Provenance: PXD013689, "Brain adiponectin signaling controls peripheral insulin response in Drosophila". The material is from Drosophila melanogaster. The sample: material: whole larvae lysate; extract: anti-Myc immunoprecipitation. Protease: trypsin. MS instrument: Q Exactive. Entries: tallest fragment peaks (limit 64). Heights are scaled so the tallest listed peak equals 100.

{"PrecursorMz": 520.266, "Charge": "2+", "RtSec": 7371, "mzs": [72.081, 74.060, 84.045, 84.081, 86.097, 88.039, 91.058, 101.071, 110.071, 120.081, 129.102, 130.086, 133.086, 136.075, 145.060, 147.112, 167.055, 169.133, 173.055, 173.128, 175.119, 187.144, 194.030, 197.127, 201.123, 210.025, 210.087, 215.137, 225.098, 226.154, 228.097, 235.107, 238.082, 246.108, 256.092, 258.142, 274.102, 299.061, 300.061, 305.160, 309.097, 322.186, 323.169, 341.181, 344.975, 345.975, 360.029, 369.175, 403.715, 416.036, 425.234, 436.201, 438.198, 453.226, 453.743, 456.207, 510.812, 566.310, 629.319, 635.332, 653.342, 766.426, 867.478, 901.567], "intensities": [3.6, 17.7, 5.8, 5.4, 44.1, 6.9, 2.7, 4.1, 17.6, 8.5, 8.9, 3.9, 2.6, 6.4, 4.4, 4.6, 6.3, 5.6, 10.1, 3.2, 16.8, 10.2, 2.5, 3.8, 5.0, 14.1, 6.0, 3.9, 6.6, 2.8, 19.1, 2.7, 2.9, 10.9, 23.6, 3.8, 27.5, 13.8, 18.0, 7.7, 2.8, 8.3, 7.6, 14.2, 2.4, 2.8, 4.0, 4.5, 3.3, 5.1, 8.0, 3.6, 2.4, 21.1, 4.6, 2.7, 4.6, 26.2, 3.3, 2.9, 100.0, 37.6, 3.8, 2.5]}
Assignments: [(653.342, "y5"), (86.097, "L/I immonium"), (766.426, "y6"), (274.102, "b3"), (566.310, "y4"), (256.092, "b3-H2O"), (453.226, "y3"), (74.060, "T immonium"), (175.119, "y1"), (246.108, "a3"), (187.144, "int(TL-CO)"), (173.055, "b2"), (120.081, "F immonium"), (322.186, "y2"), (425.234, "y7-H2O^2+"), (305.160, "y2-NH3"), (88.039, "a1"), (201.123, "int(LS)"), (453.743, "y8-H2O^2+"), (369.175, "b4-H2O"), (145.060, "a2"), (215.137, "int(TL)"), (197.127, "int(TL-H2O)"), (867.478, "y7"), (436.201, "y3-NH3"), (173.128, "int(LS-CO)"), (635.332, "y5-H2O"), (456.207, "b5-H2O")]
Likeliest peptide: DGTLSLMFR (99%)
Molecular formula: C45H74N12O14S; Calculated monoisotopic mass: 1038.5168 Da; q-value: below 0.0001; Neutral mass: 1038.517 Da; Residues the ladder does not order: D1-G2